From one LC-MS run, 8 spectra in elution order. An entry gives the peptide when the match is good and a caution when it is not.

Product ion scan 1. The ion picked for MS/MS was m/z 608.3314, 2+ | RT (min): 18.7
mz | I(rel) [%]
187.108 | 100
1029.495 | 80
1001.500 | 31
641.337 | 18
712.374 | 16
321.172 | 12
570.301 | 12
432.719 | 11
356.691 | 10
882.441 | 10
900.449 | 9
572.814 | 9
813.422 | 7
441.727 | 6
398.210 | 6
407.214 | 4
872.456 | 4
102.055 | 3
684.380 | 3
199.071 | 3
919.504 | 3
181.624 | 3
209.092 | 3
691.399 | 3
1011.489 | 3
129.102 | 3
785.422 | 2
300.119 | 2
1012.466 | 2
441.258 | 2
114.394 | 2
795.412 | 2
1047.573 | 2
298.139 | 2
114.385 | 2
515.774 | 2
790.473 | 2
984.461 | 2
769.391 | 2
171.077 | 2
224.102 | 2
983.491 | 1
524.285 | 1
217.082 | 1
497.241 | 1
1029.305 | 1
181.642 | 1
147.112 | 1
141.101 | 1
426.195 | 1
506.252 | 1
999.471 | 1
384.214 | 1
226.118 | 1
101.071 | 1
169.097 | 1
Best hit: APQEVTSEVKK (85%); else something else (15%)
Share of listed intensity explained: 8% | Stretches of unproven order: T6-K10
What each peak is: immonium Q at 101.07; immonium E at 102.06; y1-H2O at 129.10; a2 at 141.10; y1 at 147.11; b2 at 169.10; b4 at 426.20; y9-NH3^2 at 515.77; y9^2 at 524.29; y10^2 at 572.81; y6 at 691.40; y7 at 790.47; y8 at 919.50; y9 at 1047.57

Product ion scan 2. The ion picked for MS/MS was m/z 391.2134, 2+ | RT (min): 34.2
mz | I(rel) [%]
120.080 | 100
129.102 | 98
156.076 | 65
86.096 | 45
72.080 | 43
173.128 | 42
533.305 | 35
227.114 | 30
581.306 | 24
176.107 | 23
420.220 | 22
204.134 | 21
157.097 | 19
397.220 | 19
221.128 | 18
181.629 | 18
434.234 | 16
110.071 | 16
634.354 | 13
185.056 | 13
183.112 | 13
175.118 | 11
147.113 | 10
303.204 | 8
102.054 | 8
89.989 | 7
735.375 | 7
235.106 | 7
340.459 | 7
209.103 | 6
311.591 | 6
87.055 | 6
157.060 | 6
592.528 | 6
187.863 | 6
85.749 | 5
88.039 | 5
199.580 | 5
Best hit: no confident match

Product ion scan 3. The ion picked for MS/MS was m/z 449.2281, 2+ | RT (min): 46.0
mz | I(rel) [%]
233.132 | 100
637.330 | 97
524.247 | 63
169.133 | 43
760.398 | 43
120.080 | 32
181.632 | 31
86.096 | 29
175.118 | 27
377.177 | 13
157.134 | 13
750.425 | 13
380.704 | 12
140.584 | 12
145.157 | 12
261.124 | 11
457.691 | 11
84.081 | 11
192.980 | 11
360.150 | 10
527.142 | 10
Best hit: M(ox)ILFSDR (95%)
Share of listed intensity explained: 65% | Stretches of unproven order: S5-D6
What each peak is: immonium L/I at 86.10; immonium F at 120.08; y1 at 175.12; a2 at 233.13; b2 at 261.12; y3-NH3 at 360.15; y3 at 377.18; y4 at 524.25; y5 at 637.33; y6 at 750.43

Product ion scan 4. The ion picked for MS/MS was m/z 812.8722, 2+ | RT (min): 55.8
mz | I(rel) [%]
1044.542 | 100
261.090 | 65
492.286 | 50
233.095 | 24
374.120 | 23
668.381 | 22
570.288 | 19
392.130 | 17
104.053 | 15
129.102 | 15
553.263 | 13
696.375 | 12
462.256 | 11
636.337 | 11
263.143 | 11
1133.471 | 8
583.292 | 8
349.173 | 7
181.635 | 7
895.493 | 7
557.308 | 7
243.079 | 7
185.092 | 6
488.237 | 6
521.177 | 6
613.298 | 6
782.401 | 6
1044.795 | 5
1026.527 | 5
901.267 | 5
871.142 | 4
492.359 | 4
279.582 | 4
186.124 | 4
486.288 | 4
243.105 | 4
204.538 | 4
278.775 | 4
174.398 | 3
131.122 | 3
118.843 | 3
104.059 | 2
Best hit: unassigned

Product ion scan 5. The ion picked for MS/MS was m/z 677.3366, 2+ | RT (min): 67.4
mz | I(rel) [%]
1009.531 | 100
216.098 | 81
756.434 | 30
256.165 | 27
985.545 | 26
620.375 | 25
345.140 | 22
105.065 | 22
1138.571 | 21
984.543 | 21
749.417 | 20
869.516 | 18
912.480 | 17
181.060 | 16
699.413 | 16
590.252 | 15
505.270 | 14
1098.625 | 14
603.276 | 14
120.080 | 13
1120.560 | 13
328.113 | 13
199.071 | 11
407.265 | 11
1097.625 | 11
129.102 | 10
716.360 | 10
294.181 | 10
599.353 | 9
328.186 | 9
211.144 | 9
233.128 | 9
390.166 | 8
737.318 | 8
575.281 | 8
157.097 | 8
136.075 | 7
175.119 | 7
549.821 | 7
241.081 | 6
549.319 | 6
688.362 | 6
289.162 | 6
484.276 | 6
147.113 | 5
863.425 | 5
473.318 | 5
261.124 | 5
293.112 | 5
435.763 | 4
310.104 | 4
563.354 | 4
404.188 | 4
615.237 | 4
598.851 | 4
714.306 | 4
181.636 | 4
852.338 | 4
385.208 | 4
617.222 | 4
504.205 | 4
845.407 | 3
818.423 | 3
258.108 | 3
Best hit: no confident match

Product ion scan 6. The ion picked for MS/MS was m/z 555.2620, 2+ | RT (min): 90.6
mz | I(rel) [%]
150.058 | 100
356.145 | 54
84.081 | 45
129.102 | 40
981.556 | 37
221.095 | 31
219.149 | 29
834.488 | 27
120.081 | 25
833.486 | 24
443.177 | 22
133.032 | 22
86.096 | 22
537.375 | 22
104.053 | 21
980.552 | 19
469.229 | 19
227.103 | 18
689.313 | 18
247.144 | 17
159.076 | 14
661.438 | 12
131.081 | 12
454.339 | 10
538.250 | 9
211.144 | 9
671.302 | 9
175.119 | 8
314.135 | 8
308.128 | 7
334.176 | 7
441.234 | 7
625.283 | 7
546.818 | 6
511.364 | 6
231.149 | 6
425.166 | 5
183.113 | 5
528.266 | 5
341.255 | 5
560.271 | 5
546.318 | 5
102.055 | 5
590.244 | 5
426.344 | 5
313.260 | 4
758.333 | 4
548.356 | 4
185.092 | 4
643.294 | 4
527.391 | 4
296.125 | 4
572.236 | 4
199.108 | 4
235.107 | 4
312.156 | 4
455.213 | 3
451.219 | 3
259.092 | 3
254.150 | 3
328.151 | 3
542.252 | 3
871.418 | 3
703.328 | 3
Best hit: no reliable match

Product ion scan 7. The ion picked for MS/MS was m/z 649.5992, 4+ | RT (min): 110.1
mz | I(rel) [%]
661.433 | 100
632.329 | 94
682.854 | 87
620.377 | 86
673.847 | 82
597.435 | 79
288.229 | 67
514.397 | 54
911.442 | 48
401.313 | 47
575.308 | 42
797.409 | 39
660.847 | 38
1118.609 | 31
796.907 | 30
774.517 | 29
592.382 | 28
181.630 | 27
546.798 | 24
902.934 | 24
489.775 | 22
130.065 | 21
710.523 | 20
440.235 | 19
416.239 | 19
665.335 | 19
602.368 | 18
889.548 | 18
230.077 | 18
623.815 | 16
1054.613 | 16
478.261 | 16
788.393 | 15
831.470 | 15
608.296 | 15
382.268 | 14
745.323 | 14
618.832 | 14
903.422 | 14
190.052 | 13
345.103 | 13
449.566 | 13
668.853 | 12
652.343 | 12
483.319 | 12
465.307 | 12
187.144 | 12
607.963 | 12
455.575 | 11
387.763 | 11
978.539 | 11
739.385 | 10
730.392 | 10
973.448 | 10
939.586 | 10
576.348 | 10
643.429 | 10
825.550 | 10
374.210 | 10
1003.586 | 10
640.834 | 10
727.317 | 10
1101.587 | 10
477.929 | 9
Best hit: none found

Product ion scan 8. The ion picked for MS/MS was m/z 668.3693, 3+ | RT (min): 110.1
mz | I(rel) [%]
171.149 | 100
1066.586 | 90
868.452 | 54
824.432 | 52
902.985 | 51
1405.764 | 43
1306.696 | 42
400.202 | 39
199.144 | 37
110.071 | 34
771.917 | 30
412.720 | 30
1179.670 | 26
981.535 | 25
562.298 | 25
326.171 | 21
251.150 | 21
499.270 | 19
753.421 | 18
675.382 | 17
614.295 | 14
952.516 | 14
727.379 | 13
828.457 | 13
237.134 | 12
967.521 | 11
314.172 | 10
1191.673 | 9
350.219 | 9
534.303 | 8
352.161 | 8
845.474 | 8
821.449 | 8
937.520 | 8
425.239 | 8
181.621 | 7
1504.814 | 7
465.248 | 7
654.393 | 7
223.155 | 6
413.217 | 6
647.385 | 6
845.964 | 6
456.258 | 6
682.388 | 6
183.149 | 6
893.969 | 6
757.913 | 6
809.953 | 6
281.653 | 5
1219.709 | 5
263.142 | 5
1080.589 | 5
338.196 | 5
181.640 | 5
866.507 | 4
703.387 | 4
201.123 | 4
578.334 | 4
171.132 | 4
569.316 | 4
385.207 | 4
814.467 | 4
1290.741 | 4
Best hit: unknown

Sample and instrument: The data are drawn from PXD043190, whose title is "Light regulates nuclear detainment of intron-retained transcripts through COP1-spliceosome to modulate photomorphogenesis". Sample organism: Arabidopsis thaliana. Sample details: genotype: DCS2 overexpression (YFP tag); treatment: immunoprecipitation bait DCS2 (YFP tag). Proteins were proteolysed with trypsin. Which instrument and fragmentation? Orbitrap Fusion and HCD.